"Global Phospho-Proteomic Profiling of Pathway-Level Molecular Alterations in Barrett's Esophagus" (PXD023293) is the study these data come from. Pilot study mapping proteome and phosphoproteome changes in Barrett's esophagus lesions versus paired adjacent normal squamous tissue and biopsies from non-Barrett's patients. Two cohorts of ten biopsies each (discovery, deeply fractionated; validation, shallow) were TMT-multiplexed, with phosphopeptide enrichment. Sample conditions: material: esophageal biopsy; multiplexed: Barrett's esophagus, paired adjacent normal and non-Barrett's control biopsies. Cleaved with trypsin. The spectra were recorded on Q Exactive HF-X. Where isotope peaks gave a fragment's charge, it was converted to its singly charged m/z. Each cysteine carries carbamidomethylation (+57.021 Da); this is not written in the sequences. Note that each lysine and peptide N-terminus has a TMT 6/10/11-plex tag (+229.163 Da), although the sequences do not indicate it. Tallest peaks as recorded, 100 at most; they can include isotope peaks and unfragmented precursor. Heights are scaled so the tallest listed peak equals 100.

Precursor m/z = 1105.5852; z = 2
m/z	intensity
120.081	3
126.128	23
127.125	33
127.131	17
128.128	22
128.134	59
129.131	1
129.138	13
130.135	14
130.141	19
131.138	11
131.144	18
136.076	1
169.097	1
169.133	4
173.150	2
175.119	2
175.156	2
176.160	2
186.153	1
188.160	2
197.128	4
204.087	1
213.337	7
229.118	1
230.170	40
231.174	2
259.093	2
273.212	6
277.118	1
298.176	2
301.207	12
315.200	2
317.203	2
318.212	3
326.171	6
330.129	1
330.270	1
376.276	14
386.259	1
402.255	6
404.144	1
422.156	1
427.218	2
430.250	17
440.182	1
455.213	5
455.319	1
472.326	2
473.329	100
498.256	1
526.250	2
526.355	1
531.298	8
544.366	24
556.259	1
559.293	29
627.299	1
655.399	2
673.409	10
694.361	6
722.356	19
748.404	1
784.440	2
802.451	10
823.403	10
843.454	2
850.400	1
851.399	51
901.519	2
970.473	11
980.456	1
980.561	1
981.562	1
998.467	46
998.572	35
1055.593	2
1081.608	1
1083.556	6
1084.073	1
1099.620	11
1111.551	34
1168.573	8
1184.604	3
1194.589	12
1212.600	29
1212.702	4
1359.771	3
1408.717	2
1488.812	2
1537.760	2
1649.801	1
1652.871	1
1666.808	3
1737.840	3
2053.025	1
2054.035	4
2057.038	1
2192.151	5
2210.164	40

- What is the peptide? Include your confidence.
  1. AEEYEFLTPVEEAPK - almost certain

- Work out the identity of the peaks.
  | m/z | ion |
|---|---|
| 473.33 | y2 |
| 128.13 | tag reporter |
| 851.40 | b5 |
| 998.47 | b6 |
| 2210.16 | precursor |
| 230.17 | tag ion |
| 998.57 | y7 |
| 1111.55 | b7 |
| 127.13 | tag reporter |
| 1212.60 | b8 |
| 559.29 | b3 |
| 544.37 | y3 |
| 126.13 | tag reporter |
| 128.13 | tag reporter |
| 130.14 | tag reporter |
| 722.36 | b4 |
| 131.14 | tag reporter |
| 430.25 | b2 |
| 127.13 | tag reporter |
| 130.14 | tag reporter |
| 376.28 | y1 |
| 129.14 | tag reporter |
| 1194.59 | b8-18 |
| 301.21 | b1 |
| 970.47 | a6 |
| 1099.62 | y8 |
| 131.14 | tag reporter |
| 673.41 | y4 |
| 823.40 | a5 |
| 802.45 | y5 |
| 531.30 | a3 |
| 694.36 | a4 |
| 326.17 | internal PVE |
| 402.26 | a2 |
| 1083.56 | a7 |
| 273.21 | a1 |
| 455.21 | internal PVEE |
| 169.13 | internal PV-28 |
| 197.13 | internal PV |
| 1212.70 | y9 |
| 1359.77 | y10 |
| 1666.81 | b12 |
| 1184.60 | a8 |
| 120.08 | imm F |
| 1737.84 | b13 |
| 231.17 | tag ion M+1 |
| 655.40 | y4-18 |
| 901.52 | y6 |
| 526.25 | internal PVEEA |
| 1408.72 | b10 |
| 1537.76 | b11 |
| 1488.81 | y11 |
| 259.09 | internal EE |
| 427.22 | internal TPVE |
| 298.18 | internal TPV |
| 784.44 | y5-18 |
| 129.13 | tag reporter |
| 330.13 | internal EEA |
| 1081.61 | y8-18 |
| 136.08 | imm Y |
| 980.46 | b6-18 |
| 277.12 | internal EF |
| 980.56 | y7-18 |
| 526.36 | y3-18 |
| 229.12 | internal VE |
| 169.10 | internal AP |
| 455.32 | y2-18 |
| 440.18 | internal YEF |
| 404.14 | internal EEY-18 |
| 422.16 | internal EEY |

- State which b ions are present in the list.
  b1, b2, b3, b4, b5, b6, b7, b8, b10, b11, b12 and b13.

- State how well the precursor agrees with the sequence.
  The calculated m/z comes out at 1105.5853, for an error of -0.1 ppm.

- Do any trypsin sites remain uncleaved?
  Zero.